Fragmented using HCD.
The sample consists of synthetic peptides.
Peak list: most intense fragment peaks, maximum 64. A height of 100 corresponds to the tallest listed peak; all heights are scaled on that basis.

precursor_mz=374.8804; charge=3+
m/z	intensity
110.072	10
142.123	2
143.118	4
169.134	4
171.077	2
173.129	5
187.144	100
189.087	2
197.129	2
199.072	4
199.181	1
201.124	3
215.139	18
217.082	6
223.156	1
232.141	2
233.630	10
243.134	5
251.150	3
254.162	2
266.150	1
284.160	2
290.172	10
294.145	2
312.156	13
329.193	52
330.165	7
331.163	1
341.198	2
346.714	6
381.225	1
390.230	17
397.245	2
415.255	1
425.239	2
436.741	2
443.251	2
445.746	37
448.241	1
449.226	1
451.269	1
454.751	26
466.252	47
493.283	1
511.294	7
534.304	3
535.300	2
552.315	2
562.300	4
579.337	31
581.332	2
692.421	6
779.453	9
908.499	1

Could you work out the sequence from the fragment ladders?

Neutral precursor mass: 1121.619 Da, from m/z 374.8804 at charge 3+.

y ladder from the C-terminus, baseline water + proton = 19.018:
y2 232.141: +213.123 = a gap that fits G + R, or N + V (order open)
y3 329.193: +97.052 = P
y4 466.252: +137.059 = H
y5 579.337: +113.085 = L/I
y6 692.421: +113.084 = L/I
y7 779.453: +87.032 = S
y8 908.499: +129.046 = E
What is left from the last y ion to MH+: 214.13 = a gap that fits L/I + T (order open)

Sequence with mass gaps: {214.13}ESLLHP{213.123}. L is written for L/I.

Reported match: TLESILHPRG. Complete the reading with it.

214.13 = TL (calculated 214.132)
213.123 = RG (calculated 213.123)
The whole peptide comes to 1121.619 Da, against 1121.619 measured.

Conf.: 0.99
Peak identities: 232.141 y2; 329.193 y3; 466.252 y4; 233.630 y4++; 579.337 y5; 290.172 y5++; 692.421 y6; 346.714 y6++; 779.453 y7; 390.230 y7++; 908.499 y8; 454.751 y8++; 511.294 y9++; 341.198 y9+++; 215.139 b2; 448.241 y4-H2O; 449.226 y4-NH3; 381.225 y7-H2O++; 445.746 y8-H2O++; 197.129 b2-H2O; 187.144 a2; 173.129 int SI-CO; 189.087 int ES-CO; 199.072 int ES-H2O; 201.124 int SI; 217.082 int ES; 223.156 int LH-CO; 243.134 int LE; 251.150 int LH; 254.162 int PR; 312.156 int LES-H2O; 330.165 int LES; 443.251 int LESI; 451.269 int SILH; 110.072 imm H